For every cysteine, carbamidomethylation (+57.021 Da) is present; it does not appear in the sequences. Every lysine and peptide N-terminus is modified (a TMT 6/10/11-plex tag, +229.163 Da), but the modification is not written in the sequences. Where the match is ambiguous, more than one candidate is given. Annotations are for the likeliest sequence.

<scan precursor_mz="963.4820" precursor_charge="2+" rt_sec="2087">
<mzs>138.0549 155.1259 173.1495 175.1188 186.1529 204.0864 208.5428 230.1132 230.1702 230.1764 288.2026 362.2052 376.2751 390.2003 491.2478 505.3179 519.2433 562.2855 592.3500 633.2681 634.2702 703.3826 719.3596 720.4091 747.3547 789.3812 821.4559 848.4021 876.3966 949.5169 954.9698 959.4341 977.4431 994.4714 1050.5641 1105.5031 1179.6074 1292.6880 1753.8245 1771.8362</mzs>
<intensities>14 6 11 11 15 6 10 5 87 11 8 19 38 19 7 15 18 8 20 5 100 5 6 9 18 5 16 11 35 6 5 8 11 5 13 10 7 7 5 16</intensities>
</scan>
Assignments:
y1 +K 376.2751
y2 +E 505.3179
y3 +S 592.3500
y4 +Q 720.4091
y5 +T 821.4559
y6 +Q 949.5169
y7 +T 1050.5641
y8 +E 1179.6074
y9 +L 1292.6880
b1 +C 390.2003
b2 +E 519.2433
b3 +D 634.2702
b4 +L 747.3547
b5 +E 876.3966
b6 +T 977.4431
b7 +Q 1105.5031
y4-NH3 703.3826
b6-H2O 959.4341
a1 362.2052
a2 491.2478
a4 719.3596
a5 848.4021
precursor-NH3^2 954.9698
int TQ 230.1132
whole tag 230.1702
Shortlist: {"CEDLETQTQSEK": "99%"}
Modifications: only the fixed ones
Elemental formula: C73[13C]8H134N18[15N]2O31S
Calculated mass: 1924.9454 Da
Precursor mass error: +2.1 ppm
Share of listed intensity explained: 78%
Protein's organism: Homo sapiens
Neutral mass: 1924.949 Da
Residues whose order the peaks leave open: none

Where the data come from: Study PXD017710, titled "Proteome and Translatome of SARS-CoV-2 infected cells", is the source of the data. Source species: Homo sapiens. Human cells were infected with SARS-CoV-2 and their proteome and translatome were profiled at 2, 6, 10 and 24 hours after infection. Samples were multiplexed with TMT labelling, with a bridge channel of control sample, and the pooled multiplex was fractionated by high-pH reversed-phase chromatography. Sample conditions: run type: fraction series; material: cells; fraction: 1. The digestion used trypsin. The measurements used Q Exactive HF as the mass spectrometer and HCD for fragmentation.